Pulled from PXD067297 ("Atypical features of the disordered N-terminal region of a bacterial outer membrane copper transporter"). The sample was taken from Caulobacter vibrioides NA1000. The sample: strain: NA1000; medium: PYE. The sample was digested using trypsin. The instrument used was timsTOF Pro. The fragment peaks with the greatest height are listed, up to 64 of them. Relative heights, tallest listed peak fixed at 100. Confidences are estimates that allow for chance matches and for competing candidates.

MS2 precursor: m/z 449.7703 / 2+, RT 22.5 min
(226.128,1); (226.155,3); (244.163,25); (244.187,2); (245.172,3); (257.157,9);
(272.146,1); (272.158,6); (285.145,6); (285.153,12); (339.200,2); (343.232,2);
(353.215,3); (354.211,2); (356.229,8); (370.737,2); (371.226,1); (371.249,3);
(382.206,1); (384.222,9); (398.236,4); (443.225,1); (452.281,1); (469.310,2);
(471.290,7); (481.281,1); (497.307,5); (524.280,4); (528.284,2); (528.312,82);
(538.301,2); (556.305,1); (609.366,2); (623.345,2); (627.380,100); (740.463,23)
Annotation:
| m/z | ion |
|---|---|
| 226.16 | y_2-H2O |
| 244.16 | y_2 |
| 272.16 | b_3 |
| 285.15 | VGGA internal |
| 343.23 | y_3 |
| 353.22 | b_4-H2O |
| 370.74 | y_8++ |
| 371.23 | b_4 |
| 471.29 | y_5 |
| 528.31 | y_6 |
| 538.30 | b_7-H2O |
| 556.31 | b_7 |
| 627.38 | y_7 |
| 740.46 | y_8 |
Sequence: SAIVGGAVPK
Confidence in the match: 0.99
Modifications: none; Calculated mass: 897.5284 Da; Mass error: -2.6 ppm; Bond coverage: 6 of 9; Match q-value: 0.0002; Organism: Caulobacter vibrioides; Measured neutral mass: 897.526 Da; Specificity: one end was not made by the enzyme